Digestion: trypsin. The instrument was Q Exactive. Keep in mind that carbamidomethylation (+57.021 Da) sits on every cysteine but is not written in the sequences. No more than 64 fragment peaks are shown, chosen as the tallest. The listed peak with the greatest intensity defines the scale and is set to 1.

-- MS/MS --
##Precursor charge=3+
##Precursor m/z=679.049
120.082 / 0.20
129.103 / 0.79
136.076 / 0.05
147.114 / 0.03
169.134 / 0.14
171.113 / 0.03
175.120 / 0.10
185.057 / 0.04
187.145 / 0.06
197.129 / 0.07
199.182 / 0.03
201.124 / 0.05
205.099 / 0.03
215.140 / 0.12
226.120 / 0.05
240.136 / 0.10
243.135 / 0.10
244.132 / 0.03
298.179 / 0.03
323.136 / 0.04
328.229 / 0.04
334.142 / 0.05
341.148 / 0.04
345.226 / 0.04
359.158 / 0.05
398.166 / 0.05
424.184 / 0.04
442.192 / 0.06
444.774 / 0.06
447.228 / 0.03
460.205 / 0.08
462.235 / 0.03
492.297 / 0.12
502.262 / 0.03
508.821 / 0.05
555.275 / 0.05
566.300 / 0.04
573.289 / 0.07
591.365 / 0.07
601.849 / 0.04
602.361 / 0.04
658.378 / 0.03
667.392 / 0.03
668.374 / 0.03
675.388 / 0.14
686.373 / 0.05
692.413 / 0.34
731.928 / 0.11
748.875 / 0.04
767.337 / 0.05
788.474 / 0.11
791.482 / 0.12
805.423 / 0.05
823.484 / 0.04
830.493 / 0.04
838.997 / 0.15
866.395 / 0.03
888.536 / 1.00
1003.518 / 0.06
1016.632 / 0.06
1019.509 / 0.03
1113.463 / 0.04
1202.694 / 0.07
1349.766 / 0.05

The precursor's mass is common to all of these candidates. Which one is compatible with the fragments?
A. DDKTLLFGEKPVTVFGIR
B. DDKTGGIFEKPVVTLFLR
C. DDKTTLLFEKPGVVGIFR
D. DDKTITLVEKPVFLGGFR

Answer: A
The counts of b and y ions that match are 22 for A, 5 for B, 7 for C and 7 for D.

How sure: 0.99
Peak annotations:
175.120	y1
345.226	y3
492.297	y4
591.365	y5
692.413	y6
791.482	y7
888.536	y8
444.774	y8++
1016.632	y9
508.821	y9++
1202.694	y11
601.849	y11++
1349.766	y12
675.388	y12++
731.928	y13++
788.474	y14++
838.997	y15++
602.361	y16+++
359.158	b3
460.205	b4
573.289	b5
686.373	b6
1019.509	b9
341.148	b3-H2O
442.192	b4-H2O
555.275	b5-H2O
658.378	a6
169.134	int(PV-CO)
171.113	int(GI)
187.145	int(TL-CO)
197.129	int(PV)
201.124	int(VT)
205.099	int(FG)
215.140	int(TL)
244.132	int(DK)
298.179	int(PVT)
334.142	int(FGE)
447.228	int(LFGE)
462.235	int(FGEK)
120.082	imm F